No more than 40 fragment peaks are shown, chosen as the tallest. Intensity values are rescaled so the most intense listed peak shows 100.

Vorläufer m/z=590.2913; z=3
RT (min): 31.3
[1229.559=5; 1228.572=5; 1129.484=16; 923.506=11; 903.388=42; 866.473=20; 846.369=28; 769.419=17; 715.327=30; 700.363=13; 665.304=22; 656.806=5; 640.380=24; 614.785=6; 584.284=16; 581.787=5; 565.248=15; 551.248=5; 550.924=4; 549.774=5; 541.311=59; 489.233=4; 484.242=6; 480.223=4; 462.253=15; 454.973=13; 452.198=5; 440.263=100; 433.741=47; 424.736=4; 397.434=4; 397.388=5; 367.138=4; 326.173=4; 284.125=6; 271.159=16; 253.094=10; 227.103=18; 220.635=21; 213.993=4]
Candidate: KGSESPEMGPEVTPAPR, probability 99%
Modified residues: none
Formula: C74H121N21O27S
Calculated monoisotopic mass: 1767.8461 Da
Precursor error: +3.3 ppm
Matched intensity: 85%
From protein: DNA-binding protein RFX5 (RFX5, P48382)
Species: Homo sapiens
Observed mass: 1767.852 Da
Fragment matches: y4 (440.263) | y4^2 (220.635) | y5 (541.311) | y5^2 (271.159) | y6 (640.380) | y7 (769.419) | y8 (866.473) | y8^2 (433.741) | y9 (923.506) | y9^2 (462.253) | b5 (489.233) | b7 (715.327) | b8 (846.369) | b9 (903.388) | b9^2 (452.198) | b11 (1129.484) | b11^2 (565.248) | b12^2 (614.785) | b13^2 (665.304) | y8-18^2 (424.736) | precursor-18^3 (584.284) | internal PE (227.103) | internal GPE (284.125) | internal PEV (326.173)

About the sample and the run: Material from Homo sapiens was analysed. Tandem mass spectra were obtained by HCD.